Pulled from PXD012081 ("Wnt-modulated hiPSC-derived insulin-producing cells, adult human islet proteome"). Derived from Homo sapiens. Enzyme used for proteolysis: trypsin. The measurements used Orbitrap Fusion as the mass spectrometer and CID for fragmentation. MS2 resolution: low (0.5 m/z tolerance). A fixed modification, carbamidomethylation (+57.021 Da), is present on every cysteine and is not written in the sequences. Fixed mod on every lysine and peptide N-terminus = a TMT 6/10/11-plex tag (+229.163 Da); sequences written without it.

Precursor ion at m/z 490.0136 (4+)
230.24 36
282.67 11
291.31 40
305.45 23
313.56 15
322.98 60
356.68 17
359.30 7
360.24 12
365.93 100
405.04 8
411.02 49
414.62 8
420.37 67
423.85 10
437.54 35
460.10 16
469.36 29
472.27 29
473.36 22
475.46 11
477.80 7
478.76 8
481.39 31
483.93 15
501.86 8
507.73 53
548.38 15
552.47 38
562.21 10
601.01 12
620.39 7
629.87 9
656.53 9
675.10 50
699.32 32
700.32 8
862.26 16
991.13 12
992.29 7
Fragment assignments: b5+++ (365.93), b6+++ (420.37), b8+++ (507.73), y8++ (675.10), y4 (552.47), y3 (437.54), y5 (699.32), b7+++ (469.36), b2 (472.27), b3++ (305.45), y6 (862.26), b4++ (483.93), b5++ (548.38), b9+++ (562.21), b6++ (629.87), y5 isotope (700.32)
Best candidate: NQHKEYFDYVR 99%
Mods: only the fixed ones | Elemental formula: C84[13C]8H135N21[15N]2O24 | Error: -0.3 ppm | Bonds covered: 8 of 10 | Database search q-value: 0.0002 | Source protein: Phytanoyl-CoA hydroxylase-interacting protein-like (PHYHIPL, Q96FC7) | Protein positions: 189-199 | Taxon: Homo sapiens | Precursor neutral mass: 1956.025 Da | Stretches of unproven order: N1-Q2, V10-R11